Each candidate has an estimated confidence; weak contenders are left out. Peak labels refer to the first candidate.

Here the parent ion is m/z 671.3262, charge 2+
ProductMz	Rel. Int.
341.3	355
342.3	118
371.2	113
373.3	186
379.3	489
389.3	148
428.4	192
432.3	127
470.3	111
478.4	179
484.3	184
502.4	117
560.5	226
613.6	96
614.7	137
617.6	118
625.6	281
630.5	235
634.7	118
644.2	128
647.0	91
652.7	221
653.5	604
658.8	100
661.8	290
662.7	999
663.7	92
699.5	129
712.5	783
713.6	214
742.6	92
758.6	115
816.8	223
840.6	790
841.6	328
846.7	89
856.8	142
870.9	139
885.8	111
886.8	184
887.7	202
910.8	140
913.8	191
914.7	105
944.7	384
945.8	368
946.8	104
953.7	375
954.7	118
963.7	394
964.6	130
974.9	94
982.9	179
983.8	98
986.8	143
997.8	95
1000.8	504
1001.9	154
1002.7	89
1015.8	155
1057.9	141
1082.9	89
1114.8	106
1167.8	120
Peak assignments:
379.3	y3
478.4	y4
625.6	y5
712.5	y6
840.6	y7
953.7	y8
389.3	b4
502.4	b5
630.5	b6
963.7	b9
1167.8	b11
371.2	b4-H2O
484.3	b5-H2O
699.5	b7-H2O
662.7	parent-H2O++
713.6	y6 M+1
841.6	y7 M+1
954.7	y8 M+1
964.6	b9 M+1
Top candidate: DDGTLQSFVGFR 99%
PTMs: none
Elemental formula: C59H88N16O20
Calculated mass: 1340.6361 Da
Precursor mass error: +1.3 ppm
Explained intensity: 44%
Bonds covered: 7 of 11
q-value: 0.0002

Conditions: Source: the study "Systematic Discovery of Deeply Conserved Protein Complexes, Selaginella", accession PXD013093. The specimen is from Selaginella moellendorffii. Proteins were cut into peptides with trypsin. Instrument: Orbitrap Fusion Lumos. Fragment masses are of low resolution, good to about 0.5 m/z.